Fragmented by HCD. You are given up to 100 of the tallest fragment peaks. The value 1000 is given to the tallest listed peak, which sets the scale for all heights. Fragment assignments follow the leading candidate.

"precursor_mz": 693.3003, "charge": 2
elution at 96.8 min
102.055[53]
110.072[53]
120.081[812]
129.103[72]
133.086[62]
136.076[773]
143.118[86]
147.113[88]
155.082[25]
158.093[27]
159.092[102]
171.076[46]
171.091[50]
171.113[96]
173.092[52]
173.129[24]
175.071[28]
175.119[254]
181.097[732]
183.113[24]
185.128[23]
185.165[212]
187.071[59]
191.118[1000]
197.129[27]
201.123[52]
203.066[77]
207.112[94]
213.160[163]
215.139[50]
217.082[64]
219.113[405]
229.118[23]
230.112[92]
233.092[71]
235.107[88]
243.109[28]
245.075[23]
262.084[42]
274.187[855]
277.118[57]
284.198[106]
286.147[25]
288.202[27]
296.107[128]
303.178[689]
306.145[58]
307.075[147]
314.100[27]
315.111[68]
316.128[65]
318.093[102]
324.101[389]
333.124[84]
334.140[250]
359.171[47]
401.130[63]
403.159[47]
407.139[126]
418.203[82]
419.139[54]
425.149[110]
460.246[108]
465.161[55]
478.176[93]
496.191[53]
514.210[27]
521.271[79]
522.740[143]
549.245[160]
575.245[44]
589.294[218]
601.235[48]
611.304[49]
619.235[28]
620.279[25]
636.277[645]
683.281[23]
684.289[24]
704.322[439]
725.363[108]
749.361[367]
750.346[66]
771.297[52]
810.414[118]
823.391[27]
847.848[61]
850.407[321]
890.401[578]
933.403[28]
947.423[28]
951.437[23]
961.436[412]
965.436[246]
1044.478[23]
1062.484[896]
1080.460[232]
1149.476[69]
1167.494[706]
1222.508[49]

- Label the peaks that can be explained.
  175.12: y1
303.18: y2
418.20: y3
549.25: y4
636.28: y5
749.36: y6
850.41: y7
965.44: y8
1080.46: y9
1167.49: y10
219.11: b2
306.15: b3
158.09: y1-NH3
947.42: y8-H2O
1149.48: y10-H2O
575.25: y10-H2O++
403.16: b4-H2O
619.24: b6-H2O
191.12: a2
318.09: SDD internal
419.14: SDDT internal
465.16: FSDD internal
120.08: immonium F

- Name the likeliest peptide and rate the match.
  AFSDDTLSMDQR
Posterior probability: 90%

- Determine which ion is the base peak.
  m/z 191.118, ion a2, the first 2 residues (AF), charge 1+, minus CO.

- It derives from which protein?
  Periostin (POSTN, Q15063), residues 412 to 423.